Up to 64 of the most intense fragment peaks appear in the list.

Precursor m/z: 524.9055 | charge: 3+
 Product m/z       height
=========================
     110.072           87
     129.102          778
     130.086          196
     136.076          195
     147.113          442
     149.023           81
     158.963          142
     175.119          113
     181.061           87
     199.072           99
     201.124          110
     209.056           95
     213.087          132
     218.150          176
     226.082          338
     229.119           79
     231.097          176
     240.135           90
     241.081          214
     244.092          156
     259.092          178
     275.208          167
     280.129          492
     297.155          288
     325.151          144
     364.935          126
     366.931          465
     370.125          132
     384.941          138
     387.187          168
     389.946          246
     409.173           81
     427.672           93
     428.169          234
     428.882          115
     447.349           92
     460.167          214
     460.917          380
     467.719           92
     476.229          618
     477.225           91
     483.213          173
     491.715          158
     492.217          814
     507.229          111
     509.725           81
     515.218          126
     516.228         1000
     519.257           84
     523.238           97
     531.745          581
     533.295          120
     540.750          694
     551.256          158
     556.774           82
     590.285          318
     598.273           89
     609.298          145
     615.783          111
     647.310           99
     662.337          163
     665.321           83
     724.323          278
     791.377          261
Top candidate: ENVESK(+162.05)DNNYAK (80%) or other (20%)
Measured neutral mass: 1571.695 Da
Peak labels: 129.102 (y1-H2O), 130.086 (y1-NH3), 136.076 (imm(Y)), 147.113 (y1), 201.124 (y2-NH3), 218.150 (y2), 226.082 (b2-H2O), 244.092 (b2), 325.151 (b3-H2O), 551.256 (y8 2+), 609.298 (y5), 615.783 (y9 2+), 724.323 (y6)

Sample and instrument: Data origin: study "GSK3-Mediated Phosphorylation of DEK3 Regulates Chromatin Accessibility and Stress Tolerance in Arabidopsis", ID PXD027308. The sample comes from Arabidopsis thaliana. The sample: material: seedling nuclei; time: 10 days old; genotype: DEK3-GFP wild type; treatment: GFP immunoprecipitation; extract: anti-GFP pull-down of cross-linked nuclear extract. Proteins were cut into peptides with trypsin. The measurements used Q Exactive as the mass spectrometer and HCD for fragmentation.